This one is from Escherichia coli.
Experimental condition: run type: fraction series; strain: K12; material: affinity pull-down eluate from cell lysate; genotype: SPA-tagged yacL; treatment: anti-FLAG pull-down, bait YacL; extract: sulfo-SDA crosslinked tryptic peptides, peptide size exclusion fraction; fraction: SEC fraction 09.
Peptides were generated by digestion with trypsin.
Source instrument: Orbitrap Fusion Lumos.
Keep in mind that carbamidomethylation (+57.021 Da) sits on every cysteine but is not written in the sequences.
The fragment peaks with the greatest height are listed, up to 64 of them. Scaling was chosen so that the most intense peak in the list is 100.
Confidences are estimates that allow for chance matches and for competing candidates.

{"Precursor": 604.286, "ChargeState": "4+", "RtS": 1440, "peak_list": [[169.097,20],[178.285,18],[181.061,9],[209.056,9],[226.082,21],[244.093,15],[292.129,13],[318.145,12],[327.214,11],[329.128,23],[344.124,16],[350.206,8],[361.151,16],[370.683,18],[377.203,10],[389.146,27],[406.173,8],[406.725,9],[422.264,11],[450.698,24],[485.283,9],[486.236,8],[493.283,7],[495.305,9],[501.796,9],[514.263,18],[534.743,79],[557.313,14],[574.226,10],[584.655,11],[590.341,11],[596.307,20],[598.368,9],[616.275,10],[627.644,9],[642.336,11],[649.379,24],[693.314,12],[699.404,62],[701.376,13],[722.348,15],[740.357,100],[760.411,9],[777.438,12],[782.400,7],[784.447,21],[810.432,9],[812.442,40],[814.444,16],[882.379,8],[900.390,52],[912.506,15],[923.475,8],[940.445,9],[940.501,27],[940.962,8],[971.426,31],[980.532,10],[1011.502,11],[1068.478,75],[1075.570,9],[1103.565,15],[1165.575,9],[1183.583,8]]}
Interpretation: ENYQGIRPAPGYPACPEHTEK (99%)
Mods: only the fixed ones | Monoisotopic mass: 2413.1121 Da | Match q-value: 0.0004 | Protein match: Methionine synthase (metH, P13009) | Taxon: Escherichia coli | Neutral mass: 2413.115 Da
Fragment matches: 169.097 = int PA, 226.082 = b2-H2O, 244.093 = b2, 292.129 = int YQ, 318.145 = int PGY, 327.214 = int GIR, 329.128 = int PAC, 370.683 = y6++, 377.203 = y3, 389.146 = b3-H2O, 406.173 = int NYQ, 450.698 = y7++, 486.236 = int PAPGY, 514.263 = y4, 534.743 = y9++, 574.226 = b5-H2O, 616.275 = y10++, 693.314 = y12++, 722.348 = b13++, 740.357 = y6, 882.379 = y7-H2O, 900.390 = y7, 971.426 = y8, 1011.502 = b9-H2O, 1068.478 = y9, 1165.575 = b11-H2O, 1183.583 = b11